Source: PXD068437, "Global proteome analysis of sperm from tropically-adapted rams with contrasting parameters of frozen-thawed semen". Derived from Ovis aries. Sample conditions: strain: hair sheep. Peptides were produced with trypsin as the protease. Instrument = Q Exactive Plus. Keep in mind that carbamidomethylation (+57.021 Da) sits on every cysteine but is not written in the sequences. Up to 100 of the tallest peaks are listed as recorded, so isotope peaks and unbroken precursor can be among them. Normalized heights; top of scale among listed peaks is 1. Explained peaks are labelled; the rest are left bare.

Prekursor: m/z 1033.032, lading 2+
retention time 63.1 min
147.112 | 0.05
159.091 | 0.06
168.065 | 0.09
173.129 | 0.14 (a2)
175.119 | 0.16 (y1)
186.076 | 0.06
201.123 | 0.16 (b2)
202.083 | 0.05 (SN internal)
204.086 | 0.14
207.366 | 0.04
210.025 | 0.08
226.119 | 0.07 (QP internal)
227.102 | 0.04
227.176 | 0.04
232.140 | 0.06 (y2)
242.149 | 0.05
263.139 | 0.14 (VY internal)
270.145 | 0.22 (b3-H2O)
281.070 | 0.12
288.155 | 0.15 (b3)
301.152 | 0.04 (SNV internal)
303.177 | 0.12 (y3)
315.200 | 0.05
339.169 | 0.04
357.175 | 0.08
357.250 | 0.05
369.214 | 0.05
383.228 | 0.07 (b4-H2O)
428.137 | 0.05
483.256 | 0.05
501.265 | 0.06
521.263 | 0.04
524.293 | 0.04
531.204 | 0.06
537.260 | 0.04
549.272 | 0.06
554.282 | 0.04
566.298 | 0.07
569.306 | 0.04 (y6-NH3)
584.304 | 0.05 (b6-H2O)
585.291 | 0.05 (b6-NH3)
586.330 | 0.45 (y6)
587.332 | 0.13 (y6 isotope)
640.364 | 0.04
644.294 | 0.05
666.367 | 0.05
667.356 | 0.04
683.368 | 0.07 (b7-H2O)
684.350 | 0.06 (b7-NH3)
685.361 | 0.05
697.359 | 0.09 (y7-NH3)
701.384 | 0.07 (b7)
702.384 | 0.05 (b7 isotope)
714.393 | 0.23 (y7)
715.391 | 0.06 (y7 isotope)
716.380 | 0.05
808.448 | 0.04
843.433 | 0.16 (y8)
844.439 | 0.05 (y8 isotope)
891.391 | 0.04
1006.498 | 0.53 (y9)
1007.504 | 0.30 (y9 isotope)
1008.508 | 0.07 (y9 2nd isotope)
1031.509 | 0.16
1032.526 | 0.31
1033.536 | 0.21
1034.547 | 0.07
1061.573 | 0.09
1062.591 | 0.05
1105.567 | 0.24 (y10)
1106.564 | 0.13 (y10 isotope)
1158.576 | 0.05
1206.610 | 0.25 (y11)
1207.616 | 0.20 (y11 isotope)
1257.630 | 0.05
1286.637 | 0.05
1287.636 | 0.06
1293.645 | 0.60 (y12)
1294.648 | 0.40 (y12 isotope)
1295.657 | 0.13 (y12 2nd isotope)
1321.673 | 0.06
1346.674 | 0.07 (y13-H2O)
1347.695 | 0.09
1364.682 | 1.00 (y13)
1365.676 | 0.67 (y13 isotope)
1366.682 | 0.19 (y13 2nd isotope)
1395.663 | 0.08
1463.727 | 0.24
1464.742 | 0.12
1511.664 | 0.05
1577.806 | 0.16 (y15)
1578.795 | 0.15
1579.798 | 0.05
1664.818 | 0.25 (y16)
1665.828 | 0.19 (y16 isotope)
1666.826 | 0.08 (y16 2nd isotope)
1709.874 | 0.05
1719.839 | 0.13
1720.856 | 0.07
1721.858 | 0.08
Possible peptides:
#1 SLSLSNVASTVYEQPSVAGR 0.99
Mods: none; Elemental formula: C88H145N25O32; Bonds covered: 15 of 19; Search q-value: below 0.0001; Protein's organism: Ovis aries; Measured neutral mass: 2064.049 Da; Order not shown by the fragments: S1-L2, N6-V7, P15-V17